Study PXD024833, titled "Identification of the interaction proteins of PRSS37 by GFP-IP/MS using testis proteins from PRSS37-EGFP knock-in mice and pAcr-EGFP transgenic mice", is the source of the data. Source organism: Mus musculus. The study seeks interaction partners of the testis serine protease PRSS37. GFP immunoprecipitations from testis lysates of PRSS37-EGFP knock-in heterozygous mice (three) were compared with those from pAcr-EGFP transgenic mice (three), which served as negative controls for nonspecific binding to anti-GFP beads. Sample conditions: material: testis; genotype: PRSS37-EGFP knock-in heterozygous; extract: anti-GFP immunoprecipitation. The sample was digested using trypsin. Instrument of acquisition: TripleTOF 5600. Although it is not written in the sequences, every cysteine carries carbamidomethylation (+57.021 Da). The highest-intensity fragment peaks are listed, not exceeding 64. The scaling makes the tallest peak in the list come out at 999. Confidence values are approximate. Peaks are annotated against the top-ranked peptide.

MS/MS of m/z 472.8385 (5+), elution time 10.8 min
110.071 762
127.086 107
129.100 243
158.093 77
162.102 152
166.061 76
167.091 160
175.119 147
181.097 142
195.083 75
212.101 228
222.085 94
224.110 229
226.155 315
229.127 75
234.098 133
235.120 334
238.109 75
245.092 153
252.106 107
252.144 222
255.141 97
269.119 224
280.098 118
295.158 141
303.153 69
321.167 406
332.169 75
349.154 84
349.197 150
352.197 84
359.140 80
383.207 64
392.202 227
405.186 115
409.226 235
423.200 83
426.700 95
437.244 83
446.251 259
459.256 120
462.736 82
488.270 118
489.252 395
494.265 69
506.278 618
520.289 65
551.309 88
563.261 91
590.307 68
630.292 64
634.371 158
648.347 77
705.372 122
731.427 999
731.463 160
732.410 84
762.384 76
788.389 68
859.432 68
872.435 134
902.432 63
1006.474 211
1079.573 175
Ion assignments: 175.119 is y1, 409.226 is y3, 506.278 is y4, 634.371 is y5, 731.427 is y6, 1079.573 is y10, 245.092 is b2, 426.700 is b10++, 1006.474 is b12, 158.093 is y1-NH3, 392.202 is y3-NH3, 488.270 is y4-H2O, 489.252 is y4-NH3, 181.097 is b2-CH4SO, 332.169 is b7-H2O++, 167.091 is GH-CO internal, 195.083 is GH internal, 212.101 is PGG internal, 252.106 is GGH internal, 269.119 is PGGG internal, 437.244 is PGGPK internal, 494.265 is PKPGGG internal, 110.071 is immonium H
Likeliest peptide: M[Oxidation]PGGPKPGGGPGM[Oxidation]GAPGGHPKPPHR
Probability: 0.85
Could also be: none found
PTMs: oxidation on M1 and oxidation on M13 | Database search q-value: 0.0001 | Source protein: Splicing factor, proline- and glutamine-rich (Sfpq, Q8VIJ6) | Observed mass: 2359.156 Da | Order taken from the database: M1-P2, G3-G10, P11-G12, M13-A15, P16-H19, P23-H24